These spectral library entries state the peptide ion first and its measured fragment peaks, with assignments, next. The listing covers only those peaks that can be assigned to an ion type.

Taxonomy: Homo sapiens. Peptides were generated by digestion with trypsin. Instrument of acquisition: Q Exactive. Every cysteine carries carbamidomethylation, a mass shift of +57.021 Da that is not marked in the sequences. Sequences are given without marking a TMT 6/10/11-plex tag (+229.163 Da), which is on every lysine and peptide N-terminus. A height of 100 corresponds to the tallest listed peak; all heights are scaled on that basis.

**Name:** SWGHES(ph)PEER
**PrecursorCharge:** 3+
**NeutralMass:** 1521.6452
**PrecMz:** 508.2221
|Ion m/z|Int.|Annotation|
|:-:|:-:|:-:|
|110.07|100|H immonium|
|112.09|4|R-NH3 immonium|
|158.09|5|y1-NH3|
|159.09|6|W immonium|
|167.09|3|int(GH-CO)|
|175.12|24|y1|
|195.09|3|int(GH)|
|199.11|4|int(PE-CO)|
|227.10|5|int(PE)|
|230.17|31|whole tag|
|249.10|2|int(HE-H2O)|
|265.63|2|y4++|
|267.11|2|int(HE)|
|287.13|3|y2-NH3|
|289.21|5|a1|
|304.16|22|y2|
|317.20|18|b1|
|349.18|10|b4++|
|356.14|2|int(PEE)|
|404.70|2|b5-H2O++|
|413.70|4|b5++|
|415.19|3|y3-H2O|
|433.20|3|y3|
|448.22|5|b6-H3PO4++|
|475.28|9|a2|
|485.27|2|b2-H2O|
|503.28|16|b2|
|513.23|4|y4-NH3|
|530.26|21|y4|
|532.31|8|a3|
|542.29|4|b3-H2O|
|560.30|61|b3|
|599.28|10|y5-H3PO4|
|669.37|6|a4|
|697.36|5|b4|
|728.32|17|y6-H3PO4|
|922.40|2|y8-H3PO4|
Confidence in the match: confident

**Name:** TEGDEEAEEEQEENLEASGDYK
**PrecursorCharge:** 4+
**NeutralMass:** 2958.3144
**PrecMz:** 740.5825
|Ion m/z|Int.|Annotation|
|:-:|:-:|:-:|
|136.08|26|Y immonium|
|230.17|57|whole tag|
|369.14|17|int(EEQ-H2O)|
|376.27|76|y1|
|387.15|11|int(EEQ)|
|460.26|17|b2|
|517.28|13|b3|
|539.34|89|y2|
|632.31|84|b4|
|654.36|25|y3|
|711.39|38|y4|
|733.36|14|y11-H2O++|
|761.35|65|b5|
|798.42|36|y5|
|862.40|19|y13-NH3++|
|869.45|28|y6|
|890.39|100|b6|
|961.43|47|b7|
|998.50|15|y7|
|1090.47|32|b8|
|1219.51|14|b9|
Confidence in the match: confident

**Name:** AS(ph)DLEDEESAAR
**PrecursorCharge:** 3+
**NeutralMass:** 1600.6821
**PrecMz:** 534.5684
|Ion m/z|Int.|Annotation|
|:-:|:-:|:-:|
|112.09|4|R-NH3 immonium|
|158.09|15|y1-NH3|
|159.08|6|int(SA)|
|175.12|35|y1|
|199.07|9|int(ES-H2O)|
|217.08|12|int(ES)|
|227.07|8|int(ED-H2O)|
|229.13|11|y2-NH3|
|230.11|3|int(SAA)|
|230.17|17|whole tag|
|245.08|11|int(ED)|
|246.15|11|y2|
|273.21|6|a1|
|300.17|4|y3-NH3|
|301.21|10|b1|
|317.19|11|y3|
|370.23|15|b2-H3PO4|
|387.20|3|y4-NH3|
|404.22|42|y4|
|468.20|3|b2|
|485.25|100|b3-H3PO4|
|515.26|10|y5-H2O|
|583.23|32|b3|
|598.34|21|b4-H3PO4|
|644.30|9|y6-H2O|
|662.31|13|y6|
|668.32|11|a4|
|696.31|9|b4|
|727.38|8|b5-H3PO4|
|759.32|3|y7-H2O|
|777.33|18|y7|
|842.41|10|b6-H3PO4|
|888.37|4|y8-H2O|
|906.37|3|y8|
|940.38|3|b6|
Confidence in the match: confident

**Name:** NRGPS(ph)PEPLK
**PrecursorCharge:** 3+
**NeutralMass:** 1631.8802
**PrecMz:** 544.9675
|Ion m/z|Int.|Annotation|
|:-:|:-:|:-:|
|199.11|8|int(PE-CO)|
|227.10|9|int(PE)|
|230.17|98|whole tag|
|250.66|12|b2++|
|279.17|16|b3++|
|293.71|8|y3++|
|316.22|7|a1|
|327.70|32|b4++|
|344.21|42|b1|
|362.21|100|b5-H3PO4++|
|376.27|90|y1|
|441.27|15|y6-H3PO4++|
|475.26|11|b7-H3PO4++|
|483.29|10|b2-NH3|
|489.36|20|y2|
|512.31|35|parent-H3PO4+++|
|523.78|8|b8-H3PO4++|
|540.31|28|b3-NH3|
|586.41|73|y3|
|697.45|10|y4-H2O|
|723.41|9|b5-H3PO4|
|812.51|14|y5|
Confidence in the match: confident

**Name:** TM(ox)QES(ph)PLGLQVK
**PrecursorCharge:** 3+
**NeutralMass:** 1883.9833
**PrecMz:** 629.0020
|Ion m/z|Int.|Annotation|
|:-:|:-:|:-:|
|230.17|54|whole tag|
|331.22|15|b1|
|376.28|100|y1|
|414.26|10|b2-CH4SO|
|475.34|58|y2|
|478.25|22|b2|
|542.31|16|b3-CH4SO|
|578.32|5|a3|
|585.39|5|y3-H2O|
|586.38|18|y3-NH3|
|603.40|27|y3|
|606.31|22|b3|
|716.49|7|y4|
|773.51|21|y5|
|804.37|32|b5-H3PO4|
|1071.53|5|b8-H3PO4|
Confidence in the match: confident